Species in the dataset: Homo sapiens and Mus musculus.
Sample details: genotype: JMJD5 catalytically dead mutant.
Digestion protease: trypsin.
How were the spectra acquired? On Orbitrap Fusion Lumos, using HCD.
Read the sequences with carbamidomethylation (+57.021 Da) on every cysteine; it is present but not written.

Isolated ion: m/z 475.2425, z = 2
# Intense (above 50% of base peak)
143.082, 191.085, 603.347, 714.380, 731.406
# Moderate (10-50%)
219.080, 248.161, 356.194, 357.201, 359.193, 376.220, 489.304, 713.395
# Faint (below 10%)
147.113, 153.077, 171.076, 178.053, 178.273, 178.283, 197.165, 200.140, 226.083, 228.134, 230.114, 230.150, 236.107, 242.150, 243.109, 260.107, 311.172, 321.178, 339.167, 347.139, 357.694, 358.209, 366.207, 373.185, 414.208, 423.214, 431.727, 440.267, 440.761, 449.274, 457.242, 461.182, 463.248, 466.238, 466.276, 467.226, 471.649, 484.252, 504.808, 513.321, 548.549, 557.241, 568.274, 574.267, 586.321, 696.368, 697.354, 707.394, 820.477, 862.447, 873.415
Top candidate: SMQNLQTK
Reliability: almost certain, 99%
Elemental formula: C38H68N12O14S; Theoretical neutral mass: 948.4699 Da; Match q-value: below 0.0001; Protein: DNA topoisomerase I, mitochondrial (TOP1MT, Q969P6); Protein's organism: Homo sapiens; Measured neutral mass: 948.470 Da; Stretches of unproven order: none
Fragment ions: y_1 147.113, a_2 191.085, internal NL-CO 200.140, b_2 219.080, internal NL 228.134, internal QT 230.114, y_2-H2O 230.150, internal LQ 242.150, internal QN 243.109, y_2 248.161, internal MQ 260.107, b_3 347.139, internal QNL 356.194, y_6-H2O++ 357.201, y_6-NH3++ 357.694, y_3-H2O 358.209, y_3-NH3 359.193, y_6++ 366.207, y_3 376.220, y_7-NH3++ 423.214, y_7++ 431.727, internal NLQT 457.242, b_4 461.182, p-H2O++ 466.238, internal QNLQ 484.252, y_4 489.304, b_5-NH3 557.241, b_5 574.267, y_5-NH3 586.321, y_5 603.347, y_6-H2O 713.395, y_6-NH3 714.380, y_6 731.406, y_7 862.447